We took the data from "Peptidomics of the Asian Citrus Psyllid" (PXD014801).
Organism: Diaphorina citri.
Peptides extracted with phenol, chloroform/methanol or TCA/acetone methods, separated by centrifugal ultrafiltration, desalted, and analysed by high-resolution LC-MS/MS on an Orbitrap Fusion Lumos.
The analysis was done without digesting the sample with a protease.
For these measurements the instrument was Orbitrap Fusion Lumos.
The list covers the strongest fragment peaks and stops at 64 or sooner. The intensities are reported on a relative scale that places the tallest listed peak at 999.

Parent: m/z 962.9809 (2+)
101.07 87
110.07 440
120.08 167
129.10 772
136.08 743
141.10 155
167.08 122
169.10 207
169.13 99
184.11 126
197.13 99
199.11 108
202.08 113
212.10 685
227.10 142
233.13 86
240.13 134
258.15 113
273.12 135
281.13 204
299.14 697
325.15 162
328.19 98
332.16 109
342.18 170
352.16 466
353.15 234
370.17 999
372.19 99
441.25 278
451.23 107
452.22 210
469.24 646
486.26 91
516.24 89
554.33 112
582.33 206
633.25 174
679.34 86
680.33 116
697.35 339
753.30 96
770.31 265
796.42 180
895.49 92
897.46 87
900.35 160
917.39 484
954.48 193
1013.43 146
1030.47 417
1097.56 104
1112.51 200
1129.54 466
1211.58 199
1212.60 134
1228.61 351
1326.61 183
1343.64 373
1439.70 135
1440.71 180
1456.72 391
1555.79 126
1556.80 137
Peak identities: [(633.25, "y5"), (770.31, "y6"), (917.39, "y7"), (1030.47, "y8"), (1129.54, "y9"), (1228.61, "y10"), (1343.64, "y11"), (1456.72, "y12"), (1555.79, "y13"), (212.10, "b2"), (299.14, "b3"), (370.17, "b4"), (469.24, "b5"), (582.33, "b6"), (697.35, "b7"), (796.42, "b8"), (895.49, "b9"), (753.30, "y6-NH3"), (1112.51, "y9-NH3"), (1211.58, "y10-NH3"), (1326.61, "y11-NH3"), (1439.70, "y12-NH3"), (281.13, "b3-H2O"), (352.16, "b4-H2O"), (353.15, "b4-NH3"), (451.23, "b5-H2O"), (452.22, "b5-NH3"), (679.34, "b7-H2O"), (680.33, "b7-NH3"), (184.11, "a2"), (342.18, "a4"), (441.25, "a5"), (554.33, "a6"), (954.48, "p-NH3 2+"), (202.08, "NS internal"), (240.13, "SAV-H2O internal"), (258.15, "SAV internal"), (273.12, "NSA internal"), (328.19, "VLD internal"), (372.19, "NSAV internal"), (110.07, "immonium H"), (120.08, "immonium F"), (1440.71, "y12-NH3 13C"), (1556.80, "y13 13C")]
Putative peptide: PNSAVLDVVIFHRDDNN (good) or NPSAVLDVVIFHRDDNN (speculative)
Two adjacent residues could be the other way round.
Modified residues: none | Elemental formula: C83H129N25O28 | Theoretical neutral mass: 1923.9439 Da | Precursor mass error: +1.7 ppm | Backbone bonds with an ion: 11 of 16 | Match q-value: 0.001 | Neutral mass: 1923.947 Da | Residues whose order the peaks leave open: P1-N2, R13-N17